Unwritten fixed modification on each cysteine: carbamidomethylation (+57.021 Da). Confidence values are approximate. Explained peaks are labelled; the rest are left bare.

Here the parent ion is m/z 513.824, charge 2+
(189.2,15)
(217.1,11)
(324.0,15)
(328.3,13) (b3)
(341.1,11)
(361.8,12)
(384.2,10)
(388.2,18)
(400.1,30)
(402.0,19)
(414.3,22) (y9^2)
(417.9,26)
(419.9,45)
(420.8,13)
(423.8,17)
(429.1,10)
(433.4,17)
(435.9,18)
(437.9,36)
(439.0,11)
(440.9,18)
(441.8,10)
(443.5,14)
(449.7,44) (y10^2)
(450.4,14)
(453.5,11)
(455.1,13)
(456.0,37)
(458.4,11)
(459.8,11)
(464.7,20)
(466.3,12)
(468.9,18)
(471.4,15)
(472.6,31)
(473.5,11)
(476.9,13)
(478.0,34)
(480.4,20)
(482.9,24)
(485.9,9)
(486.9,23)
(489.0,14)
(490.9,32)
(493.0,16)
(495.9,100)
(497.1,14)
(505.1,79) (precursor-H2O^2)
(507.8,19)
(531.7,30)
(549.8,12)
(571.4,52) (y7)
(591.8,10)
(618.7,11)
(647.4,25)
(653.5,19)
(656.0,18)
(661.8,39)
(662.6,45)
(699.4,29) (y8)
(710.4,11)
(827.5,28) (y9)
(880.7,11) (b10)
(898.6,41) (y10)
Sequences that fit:
- KAKKPAAGGAK, 0.95
Formula: C45H83N15O12 | Monoisotopic mass: 1025.6346 Da | Intensity explained: 22% | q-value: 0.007 | Stretches of unproven order: P5-A10

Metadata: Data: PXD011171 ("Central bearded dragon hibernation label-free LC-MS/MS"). Organism(s): Pogona vitticeps. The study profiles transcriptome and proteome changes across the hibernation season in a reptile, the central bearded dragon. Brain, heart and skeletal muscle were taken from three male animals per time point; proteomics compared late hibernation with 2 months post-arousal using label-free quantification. Proteins were cut into peptides with trypsin. Which instrument? Orbitrap Fusion Lumos. Fragment tolerance: 0.5 m/z.